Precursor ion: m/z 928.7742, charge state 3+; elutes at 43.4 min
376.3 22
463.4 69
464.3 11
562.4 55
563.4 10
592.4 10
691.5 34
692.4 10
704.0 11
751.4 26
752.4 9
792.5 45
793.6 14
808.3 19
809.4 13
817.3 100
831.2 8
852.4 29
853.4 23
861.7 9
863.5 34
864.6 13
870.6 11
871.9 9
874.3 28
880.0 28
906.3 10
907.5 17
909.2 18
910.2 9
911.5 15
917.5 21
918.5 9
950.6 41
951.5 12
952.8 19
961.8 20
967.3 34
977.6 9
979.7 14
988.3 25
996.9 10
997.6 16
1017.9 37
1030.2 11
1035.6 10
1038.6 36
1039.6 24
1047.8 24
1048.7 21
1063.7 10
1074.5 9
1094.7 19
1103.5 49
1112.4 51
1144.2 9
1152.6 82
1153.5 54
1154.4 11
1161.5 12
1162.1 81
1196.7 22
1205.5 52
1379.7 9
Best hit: HEENQLTADNPEGNGDLSATEVSK[+229.1629] 99%
Mods: a TMT 6/10/11-plex tag on K24 | Chemical formula: C111[13C]4H183N32[15N]O47 | Theoretical neutral mass: 2783.3049 Da | Matched intensity: 60% | Measured neutral mass: 2783.301 Da | Residues the ladder does not order: H1-L6, A8-D9, P11-E12, G13-D16
Interpreted peaks: 376.3 y1, 463.4 y2, 562.4 y3, 691.5 y4, 792.5 y5, 863.5 y6, 950.6 y7, 1063.7 y8, 704.0 y12 2+, 817.3 y14 2+, 874.3 y15 2+, 967.3 y17 2+, 1017.9 y18 2+, 751.4 b6, 852.4 b7, 1152.6 b10, 861.7 b16 2+, 961.8 b18 2+, 996.9 b19 2+, 1047.8 b20 2+, 1112.4 b21 2+, 1161.5 b22 2+, 1038.6 b9 or b20-H2O 2+, 464.3 y2 isotope, 563.4 y3 isotope, 692.4 y4 isotope, 752.4 b6 isotope, 793.6 y5 isotope, 864.6 y6 isotope, 951.5 y7 isotope, 1153.5 b10 isotope

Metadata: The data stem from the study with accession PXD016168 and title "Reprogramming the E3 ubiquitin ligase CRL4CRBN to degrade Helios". Species: Homo sapiens. Sample conditions: run type: fraction series; strain: Jurkat; material: cells; health: T-cell acute lymphoblastic leukemia cell line; time: 4 hours; tmt channels: vehicle (DMSO) x3, ALV1 1 µM, ALV2 1 µM; fraction: 9. Protease: trypsin. Acquired on Orbitrap Fusion Lumos with CID. Expect fragment mass errors of up to 0.5 m/z.